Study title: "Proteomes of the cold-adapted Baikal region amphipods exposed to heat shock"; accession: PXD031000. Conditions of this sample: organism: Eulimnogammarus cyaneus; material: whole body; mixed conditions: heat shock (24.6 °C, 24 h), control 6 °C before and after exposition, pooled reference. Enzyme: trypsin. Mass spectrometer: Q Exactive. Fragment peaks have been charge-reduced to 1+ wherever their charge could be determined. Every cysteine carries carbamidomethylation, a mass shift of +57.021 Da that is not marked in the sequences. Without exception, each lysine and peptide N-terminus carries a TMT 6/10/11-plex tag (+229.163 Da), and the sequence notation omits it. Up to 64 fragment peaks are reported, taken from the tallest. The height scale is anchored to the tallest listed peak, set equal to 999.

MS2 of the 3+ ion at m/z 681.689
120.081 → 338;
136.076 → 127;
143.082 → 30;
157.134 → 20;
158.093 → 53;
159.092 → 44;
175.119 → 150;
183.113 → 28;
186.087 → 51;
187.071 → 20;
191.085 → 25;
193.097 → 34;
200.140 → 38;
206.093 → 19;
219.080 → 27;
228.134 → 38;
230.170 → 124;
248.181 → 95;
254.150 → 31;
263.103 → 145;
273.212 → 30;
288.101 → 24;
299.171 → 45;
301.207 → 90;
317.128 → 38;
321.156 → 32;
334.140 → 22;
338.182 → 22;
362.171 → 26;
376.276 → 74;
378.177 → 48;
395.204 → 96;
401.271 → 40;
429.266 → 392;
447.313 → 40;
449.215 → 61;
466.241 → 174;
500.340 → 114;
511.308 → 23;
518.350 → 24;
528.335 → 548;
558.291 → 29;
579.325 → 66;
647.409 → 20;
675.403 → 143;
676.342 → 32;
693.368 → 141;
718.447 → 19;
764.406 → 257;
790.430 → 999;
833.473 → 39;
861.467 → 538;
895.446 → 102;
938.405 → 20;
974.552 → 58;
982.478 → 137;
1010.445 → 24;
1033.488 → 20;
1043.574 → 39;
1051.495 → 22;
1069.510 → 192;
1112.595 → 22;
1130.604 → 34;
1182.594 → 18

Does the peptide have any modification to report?
No modifications to list.

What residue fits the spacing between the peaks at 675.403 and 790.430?
The interval measures 115.027 and matches aspartate (D), residue mass 115.027.

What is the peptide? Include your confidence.
1. AQVFDALSSMANIAGYR	confident

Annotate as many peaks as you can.
* 175.12 = y1
* 338.18 = y2
* 395.20 = y3
* 466.24 = y4
* 579.33 = y5
* 693.37 = y6
* 764.41 = y7
* 895.45 = y8
* 982.48 = y9
* 1069.51 = y10
* 1182.59 = y11
* 301.21 = b1
* 429.27 = b2
* 528.34 = b3
* 675.40 = b4
* 790.43 = b5
* 861.47 = b6
* 974.55 = b7
* 158.09 = y1-NH3
* 321.16 = y2-NH3
* 378.18 = y3-NH3
* 449.22 = y4-NH3
* 676.34 = y6-NH3
* 1051.50 = y10-H2O
* 511.31 = b3-NH3
* 1043.57 = b8-H2O
* 1130.60 = b9-H2O
* 273.21 = a1
* 401.27 = a2
* 500.34 = a3
* 647.41 = a4
* 833.47 = a6
* 186.09 = AN internal
* 187.07 = DA internal
* 191.09 = SM-CO internal
* 200.14 = QV-CO internal
* 219.08 = SM internal
* 228.13 = QV internal
* 263.10 = FD internal
* 299.17 = ANI internal
* 317.13 = MAN internal
* 334.14 = FDA internal
* 362.17 = VFD internal
* 120.08 = imm. F
* 136.08 = imm. Y
* 230.17 = tag ion

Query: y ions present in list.
y1, y2, y3, y4, y5, y6, y7, y8, y9, y10 and y11.